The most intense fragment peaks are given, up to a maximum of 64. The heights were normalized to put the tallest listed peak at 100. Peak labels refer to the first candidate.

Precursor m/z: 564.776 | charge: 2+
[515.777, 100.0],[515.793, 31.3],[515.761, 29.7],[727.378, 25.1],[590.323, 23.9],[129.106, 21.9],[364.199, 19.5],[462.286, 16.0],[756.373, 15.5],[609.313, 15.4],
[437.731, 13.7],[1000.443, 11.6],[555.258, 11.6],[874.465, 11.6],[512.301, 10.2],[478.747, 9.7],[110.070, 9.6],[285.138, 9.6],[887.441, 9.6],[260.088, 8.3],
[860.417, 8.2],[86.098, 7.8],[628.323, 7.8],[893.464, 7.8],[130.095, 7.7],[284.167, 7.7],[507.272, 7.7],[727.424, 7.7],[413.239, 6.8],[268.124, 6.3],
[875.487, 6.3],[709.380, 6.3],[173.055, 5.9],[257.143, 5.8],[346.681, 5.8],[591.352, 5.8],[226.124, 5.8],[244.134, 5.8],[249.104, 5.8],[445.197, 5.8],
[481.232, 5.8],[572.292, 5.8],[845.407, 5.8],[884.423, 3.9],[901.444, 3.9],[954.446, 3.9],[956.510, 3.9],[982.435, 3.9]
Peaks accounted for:
y2	284.167
y5	609.313
y6	756.373
y8	956.510
y8²⁺	478.747
b2	173.055
b3	260.088
b9	982.435
a9	954.446
imm. L/I	86.098
imm. H	110.070
Best candidate: DGSLFHSTHK (confidence 99%)
Formula: C49H73N15O16
Intensity explained: 16%
Backbone bonds with an ion: 6 of 9
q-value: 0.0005
From protein: Peptidyl-prolyl cis-trans isomerase FKBP14 (FKBP14, Q9NWM8)
Protein positions: 59-68

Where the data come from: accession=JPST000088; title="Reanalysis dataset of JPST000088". Organism(s): Homo sapiens. Enzymatic digestion was performed using trypsin. The spectra were recorded on TripleTOF 5600.